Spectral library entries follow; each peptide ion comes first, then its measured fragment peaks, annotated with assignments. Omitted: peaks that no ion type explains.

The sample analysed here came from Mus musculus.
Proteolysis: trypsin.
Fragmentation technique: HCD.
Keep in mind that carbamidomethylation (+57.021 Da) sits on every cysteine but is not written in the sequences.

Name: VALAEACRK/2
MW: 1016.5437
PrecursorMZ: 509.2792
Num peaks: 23
72.081 310 immonium V
84.045 93 immonium E-18
84.081 305 immonium K-17
86.097 999 immonium L/I
102.055 111 immonium E
129.102 503 y1-18
130.086 193 y1-17
143.118 310 a2
147.113 288 y1
157.133 206 int(AL-28)
171.113 526 b2
173.091 64 int(AE-28)
185.128 163 int(AL)
201.086 52 int(AE)
284.197 195 b3
303.212 53 y2
367.684 173 y6^2
424.226 332 y7^2
459.746 291 y8^2
534.281 198 y4
663.326 236 y5
734.359 330 y6
847.444 145 y7
Confidence: almost certain, 99%